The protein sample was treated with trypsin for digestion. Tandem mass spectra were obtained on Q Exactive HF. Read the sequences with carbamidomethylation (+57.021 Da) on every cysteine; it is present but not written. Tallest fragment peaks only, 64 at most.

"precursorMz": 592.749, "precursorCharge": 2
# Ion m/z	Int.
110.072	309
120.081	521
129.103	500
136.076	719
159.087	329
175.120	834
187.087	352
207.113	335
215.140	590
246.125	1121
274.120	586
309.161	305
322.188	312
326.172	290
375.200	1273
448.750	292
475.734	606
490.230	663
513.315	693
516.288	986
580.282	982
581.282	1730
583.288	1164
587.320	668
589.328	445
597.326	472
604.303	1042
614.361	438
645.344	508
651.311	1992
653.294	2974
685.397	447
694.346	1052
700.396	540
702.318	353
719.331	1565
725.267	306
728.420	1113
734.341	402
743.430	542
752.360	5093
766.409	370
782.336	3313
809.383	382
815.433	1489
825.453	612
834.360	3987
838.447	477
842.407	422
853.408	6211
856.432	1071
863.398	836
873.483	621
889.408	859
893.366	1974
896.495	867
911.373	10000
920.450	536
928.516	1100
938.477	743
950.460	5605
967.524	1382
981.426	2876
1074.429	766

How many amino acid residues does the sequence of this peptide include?
A total of 9 residues.

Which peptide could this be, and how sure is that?
1. SWEEYDAER - 99%

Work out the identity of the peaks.
136.076 imm. Y | 175.120 y1 | 246.125 a2 | 274.120 b2 | 375.200 y3 | 490.230 y4 | 653.294 y5 | 782.336 y6 | 893.366 y7-18 | 911.373 y7

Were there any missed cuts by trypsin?
Missed sites: 0.

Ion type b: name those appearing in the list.
b2.

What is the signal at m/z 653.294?
That's y5 at m/z 653.294, in other words the last 5 residues (YDAER), charge 1+.